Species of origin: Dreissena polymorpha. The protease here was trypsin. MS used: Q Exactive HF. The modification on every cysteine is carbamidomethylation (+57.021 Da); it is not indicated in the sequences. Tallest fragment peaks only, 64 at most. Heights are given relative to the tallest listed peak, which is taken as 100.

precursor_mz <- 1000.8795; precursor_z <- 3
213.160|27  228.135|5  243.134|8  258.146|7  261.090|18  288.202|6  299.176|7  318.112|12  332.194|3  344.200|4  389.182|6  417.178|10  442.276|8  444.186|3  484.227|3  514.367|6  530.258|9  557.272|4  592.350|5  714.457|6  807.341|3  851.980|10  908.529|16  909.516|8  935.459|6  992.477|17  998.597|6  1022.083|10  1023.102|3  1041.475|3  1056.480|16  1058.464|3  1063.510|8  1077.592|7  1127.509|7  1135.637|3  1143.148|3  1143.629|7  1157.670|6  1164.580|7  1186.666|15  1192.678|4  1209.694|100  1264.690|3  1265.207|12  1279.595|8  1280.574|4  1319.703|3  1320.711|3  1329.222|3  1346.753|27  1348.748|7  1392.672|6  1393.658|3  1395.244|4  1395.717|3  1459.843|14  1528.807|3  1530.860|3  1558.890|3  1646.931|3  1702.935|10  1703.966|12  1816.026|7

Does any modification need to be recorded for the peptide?
No, none to report.

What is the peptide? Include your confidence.
#1 IVMEGVSNQNILGSVLHPNGNIAELLLR, firm

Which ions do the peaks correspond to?
213.160 is b2 | 228.135 is int NI | 243.134 is int EL | 258.146 is int LGS | 261.090 is int ME | 288.202 is y2 | 318.112 is int MEG | 344.200 is b3 | 417.178 is int VMEG | 444.186 is int SNQN | 514.367 is y4 | 530.258 is b5 | 714.457 is y6 | 851.980 is y16^2+ | 908.529 is y17^2+ | 998.597 is y9 | 1022.083 is y19^2+ | 1077.592 is y20-NH3^2+ | 1143.148 is y21^2+ | 1186.666 is y22^2+ | 1192.678 is y11-NH3 | 1209.694 is y11 | 1264.690 is y24^2+ | 1320.711 is y25-NH3^2+ | 1329.222 is y25^2+ | 1346.753 is y12 | 1459.843 is y13 | 1558.890 is y14 | 1702.935 is y16 | 1816.026 is y17

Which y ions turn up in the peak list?
y2, y4, y6, y9, y11, y12, y13, y14, y16, y17, y19, y21, y22, y24 and y25.

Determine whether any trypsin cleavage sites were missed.
No missed cleavages.

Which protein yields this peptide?
Staphylococcal nuclease domain-containing protein 1 (DPMN_051193, A0A9D4CJC2), residues 259 to 286.

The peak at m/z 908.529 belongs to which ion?
It is y17^2+ at m/z 908.529: the last 17 residues (LGSVLHPNGNIAELLLR), charge 2+.